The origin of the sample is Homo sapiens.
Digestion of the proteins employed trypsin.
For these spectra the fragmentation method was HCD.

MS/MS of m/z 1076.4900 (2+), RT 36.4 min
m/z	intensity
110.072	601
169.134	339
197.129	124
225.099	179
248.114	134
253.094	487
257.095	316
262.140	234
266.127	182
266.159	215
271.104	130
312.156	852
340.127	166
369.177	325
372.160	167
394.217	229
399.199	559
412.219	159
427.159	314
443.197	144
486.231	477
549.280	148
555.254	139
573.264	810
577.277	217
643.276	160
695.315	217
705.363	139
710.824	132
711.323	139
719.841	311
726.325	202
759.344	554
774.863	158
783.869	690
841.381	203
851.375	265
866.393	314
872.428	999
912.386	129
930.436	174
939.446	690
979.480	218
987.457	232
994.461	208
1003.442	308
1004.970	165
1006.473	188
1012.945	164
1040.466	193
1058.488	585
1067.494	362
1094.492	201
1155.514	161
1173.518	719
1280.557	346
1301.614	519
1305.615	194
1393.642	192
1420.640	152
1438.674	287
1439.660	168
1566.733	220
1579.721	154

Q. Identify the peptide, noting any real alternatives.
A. (+43.01)-TMPVNGAHKDADLWSSHDK
Conf.: 90%

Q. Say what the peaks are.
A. 872.428 is y7; 573.264 is y5; 1173.518 is y10; 783.869 is y14++; 110.072 is immonium H; 1058.488 is y9; 399.199 is y3; 759.344 is y6; 1301.614 is y11; 253.094 is internal HD; 486.231 is y4; 1067.494 is p-H2O++; 169.134 is internal PV-CO; 427.159 is internal SSHD; 719.841 is y12++; 1003.442 is b18++; 1438.674 is y12; 262.140 is y2; 987.457 is y8; 394.217 is internal GAHK; 1566.733 is y14; 979.480 is b9; 266.127 is internal GAH; 225.099 is internal SH; 930.436 is y17-NH3++; 340.127 is internal SHD; 1155.514 is y10-H2O; 774.863 is y14-H2O++; 1579.721 is b14; 711.323 is y12-NH3++; 555.254 is y5-H2O; 197.129 is internal PV

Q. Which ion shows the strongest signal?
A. At m/z 872.428 the ion is y7, which denotes the last 7 residues (LWSSHDK), charge 1+.

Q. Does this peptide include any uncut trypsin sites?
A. Missed cleavage count: 1; located after K9.

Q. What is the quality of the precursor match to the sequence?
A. The m/z calculates to 1076.4975, so the error is -6.9 ppm.